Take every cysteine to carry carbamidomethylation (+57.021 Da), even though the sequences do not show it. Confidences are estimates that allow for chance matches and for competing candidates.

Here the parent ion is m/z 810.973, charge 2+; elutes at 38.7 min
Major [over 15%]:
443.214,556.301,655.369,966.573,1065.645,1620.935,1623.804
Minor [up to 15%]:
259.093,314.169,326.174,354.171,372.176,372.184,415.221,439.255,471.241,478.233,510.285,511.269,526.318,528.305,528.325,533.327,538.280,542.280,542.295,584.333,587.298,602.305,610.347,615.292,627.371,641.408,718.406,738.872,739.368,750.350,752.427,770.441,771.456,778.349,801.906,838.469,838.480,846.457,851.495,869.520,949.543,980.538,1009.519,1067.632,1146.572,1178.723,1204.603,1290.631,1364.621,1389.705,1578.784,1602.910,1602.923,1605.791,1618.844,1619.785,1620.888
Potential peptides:
- LAEEIVPVEIPQRK, 99%
Calculated monoisotopic mass: 1619.9247 Da
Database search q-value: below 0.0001
Source protein: Beta-ketoadipyl-CoA thiolase (pcaF, A0A3M7LEH3)
Protein positions: 201-214
Precursor neutral mass: 1619.931 Da
Stretches of unproven order: L1-E3, P11-K14
Matched peaks: 528.325 y4+ | 641.408 y5+ | 770.441 y6+ | 869.520 y7+ | 966.573 y8+ | 1065.645 y9+ | 533.327 y9++ | 1178.723 y10+ | 314.169 b3+ | 443.214 b4+ | 556.301 b5+ | 655.369 b6+ | 752.427 b7+ | 851.495 b8+ | 980.538 b9+ | 949.543 y8-NH3+ | 538.280 b5-H2O+ | 415.221 a4+ | 528.305 a5+ | 627.371 a6+ | 1620.935 precursor+ | 259.093 int(EE) | 326.174 int(PVE) | 372.176 int(EEI) | 439.255 int(EIVP)

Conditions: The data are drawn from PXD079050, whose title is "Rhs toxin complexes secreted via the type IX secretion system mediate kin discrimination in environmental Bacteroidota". organism=Chryseobacterium nematophagum. Sample conditions: material: culture supernatant (secreted proteins); time: overnight culture; extract: TCA precipitation. Proteins were proteolysed with trypsin. Instrument | timsTOF HT.